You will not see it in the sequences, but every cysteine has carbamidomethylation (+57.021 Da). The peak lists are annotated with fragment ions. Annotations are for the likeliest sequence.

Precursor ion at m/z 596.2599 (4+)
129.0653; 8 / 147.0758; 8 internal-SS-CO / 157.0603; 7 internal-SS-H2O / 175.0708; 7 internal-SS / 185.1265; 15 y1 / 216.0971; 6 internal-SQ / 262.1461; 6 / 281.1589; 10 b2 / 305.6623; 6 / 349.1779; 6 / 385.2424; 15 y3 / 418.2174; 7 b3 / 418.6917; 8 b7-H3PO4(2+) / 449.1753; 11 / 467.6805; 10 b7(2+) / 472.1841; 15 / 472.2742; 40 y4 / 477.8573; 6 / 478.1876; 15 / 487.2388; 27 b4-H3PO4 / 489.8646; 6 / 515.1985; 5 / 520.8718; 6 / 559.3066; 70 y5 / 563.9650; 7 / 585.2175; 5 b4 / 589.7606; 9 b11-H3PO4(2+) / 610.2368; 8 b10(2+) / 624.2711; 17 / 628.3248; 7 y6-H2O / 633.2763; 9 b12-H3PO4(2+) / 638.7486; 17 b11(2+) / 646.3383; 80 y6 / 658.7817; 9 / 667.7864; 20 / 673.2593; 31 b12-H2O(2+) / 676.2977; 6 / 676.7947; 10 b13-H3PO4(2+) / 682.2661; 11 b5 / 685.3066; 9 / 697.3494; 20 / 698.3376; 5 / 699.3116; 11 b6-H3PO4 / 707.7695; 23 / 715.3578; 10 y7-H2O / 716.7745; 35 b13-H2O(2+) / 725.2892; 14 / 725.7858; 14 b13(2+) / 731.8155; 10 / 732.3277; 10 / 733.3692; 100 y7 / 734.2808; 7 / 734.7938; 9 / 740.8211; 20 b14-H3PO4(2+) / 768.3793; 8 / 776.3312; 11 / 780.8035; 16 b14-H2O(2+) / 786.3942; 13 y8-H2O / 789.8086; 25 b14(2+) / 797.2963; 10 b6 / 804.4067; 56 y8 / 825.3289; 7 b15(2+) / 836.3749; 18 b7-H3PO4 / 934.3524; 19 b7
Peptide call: NR[Label:13C(6)15N(4)]HS[Phospho]PDHPGMGSSQASSSSSLR[Label:13C(6)15N(4)] [very high, 99%]
PTMs: a heavy SILAC label on R2, phosphorylation on S4 and a heavy SILAC label on R22 | Formula: C77[13C]12H145N26[15N]8O38PS | Calculated monoisotopic mass: 2381.0083 Da | Error: +0.9 ppm | Matched intensity: 74% | Bond coverage: 16 of 21 | Protein match: Mediator of RNA polymerase II transcription subunit 19 (MED19, A0JLT2) | Position in protein: 223-244 | Species: Homo sapiens | Neutral mass: 2381.010 Da

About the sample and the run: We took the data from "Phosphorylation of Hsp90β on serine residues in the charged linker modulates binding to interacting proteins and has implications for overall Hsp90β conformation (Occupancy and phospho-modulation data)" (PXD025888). The sample comes from Homo sapiens. Which instrument? Orbitrap Fusion.